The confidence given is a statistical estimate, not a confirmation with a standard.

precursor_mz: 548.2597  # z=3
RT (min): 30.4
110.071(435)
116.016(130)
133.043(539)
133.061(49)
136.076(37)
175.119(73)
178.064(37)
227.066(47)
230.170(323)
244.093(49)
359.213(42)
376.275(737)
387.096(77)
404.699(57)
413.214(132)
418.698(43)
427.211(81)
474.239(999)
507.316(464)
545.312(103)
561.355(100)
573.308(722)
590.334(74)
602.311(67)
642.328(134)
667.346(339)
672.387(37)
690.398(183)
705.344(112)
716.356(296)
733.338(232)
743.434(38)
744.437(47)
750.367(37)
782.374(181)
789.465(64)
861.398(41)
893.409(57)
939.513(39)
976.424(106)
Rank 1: [TMT6plex]-EDVC[Carbamidomethyl]QDC[Carbamidomethyl]MK[TMT6plex] - 0.99
Chemical formula: C60[13C]8H113N15[15N]2O23S3
Precursor mass error: +0.4 ppm
Intensity explained: 69%
Cleavages seen: 8 of 8
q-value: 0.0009
Protein: Prosaposin (Psap, Q61207)
Protein positions: 194-202
Protein's organism: Mus musculus
Peaks accounted for:
| m/z | ion |
|---|---|
| 474.239 | b2 |
| 376.275 | y1 |
| 573.308 | b3 |
| 133.043 | imm C(cam) |
| 507.316 | y2 |
| 667.346 | y3 |
| 230.170 | whole tag |
| 733.338 | b4 |
| 782.374 | y4 |
| 705.344 | a4 |
| 976.424 | b6 |
| 545.312 | a3 |
| 893.409 | y5-17 |
| 244.093 | internal QD |
| 359.213 | b1 |
| 861.398 | b5 |

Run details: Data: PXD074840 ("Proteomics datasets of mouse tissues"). This sample is of Mus musculus origin. Conditions of this sample: strain: C57BL/6N; sex: male and female mixed in TMT set. Digestion was done with trypsin. Note that the data were acquired on Orbitrap Exploris 240 with HCD fragmentation.